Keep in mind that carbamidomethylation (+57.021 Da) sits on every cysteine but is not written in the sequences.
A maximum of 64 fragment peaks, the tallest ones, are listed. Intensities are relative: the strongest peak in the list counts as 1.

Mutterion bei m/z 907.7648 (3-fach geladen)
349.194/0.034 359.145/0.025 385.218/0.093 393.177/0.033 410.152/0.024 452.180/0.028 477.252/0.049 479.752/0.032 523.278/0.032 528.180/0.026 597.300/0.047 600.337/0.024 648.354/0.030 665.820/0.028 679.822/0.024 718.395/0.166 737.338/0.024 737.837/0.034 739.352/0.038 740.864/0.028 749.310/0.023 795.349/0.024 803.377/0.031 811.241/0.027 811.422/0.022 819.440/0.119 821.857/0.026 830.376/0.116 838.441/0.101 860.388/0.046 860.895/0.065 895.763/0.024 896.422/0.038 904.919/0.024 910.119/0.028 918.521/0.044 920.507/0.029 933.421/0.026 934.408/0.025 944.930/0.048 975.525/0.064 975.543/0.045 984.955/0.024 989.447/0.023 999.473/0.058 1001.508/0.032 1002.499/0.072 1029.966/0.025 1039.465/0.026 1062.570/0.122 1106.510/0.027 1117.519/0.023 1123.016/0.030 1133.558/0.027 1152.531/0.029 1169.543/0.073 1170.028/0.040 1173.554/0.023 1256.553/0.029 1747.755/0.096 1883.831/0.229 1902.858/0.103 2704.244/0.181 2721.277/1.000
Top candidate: KQQPDQIYN[Deamidated]GANDDASGVTAVAQMAK
Match confidence: confident
PTMs: deamidation on N9
Chemical formula: C113H181N33O43S
Precursor mass error: +0.5 ppm
Share of listed intensity explained: 66%
Bond coverage: 16 of 25
Protein match: Peptidase family M28 (SAMN05444388_103440, A0A1M5LFZ9)
Measured neutral mass: 2720.273 Da
Annotation:
349.194: y3
477.252: y4
718.395: y7
819.440: y8
918.521: y9
975.525: y10
1062.570: y11
739.352: y15^2
803.377: y17^2
860.895: y18^2
1883.831: y19
385.218: b3
597.300: b5
838.441: b7
1001.508: b8
1173.554: b10
679.822: b12^2
737.338: b13^2
830.376: b15^2
1902.858: b18
1123.016: b22^2
479.752: y10-17^2
523.278: y11-17^2
933.421: y19-18^2
821.857: b15-17^2
2721.277: precursor
737.837: b13^2+i

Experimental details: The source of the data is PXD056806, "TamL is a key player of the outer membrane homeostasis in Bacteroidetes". Taxon: Flavobacterium johnsoniae. Digestion: trypsin. The spectra were recorded on timsTOF Pro.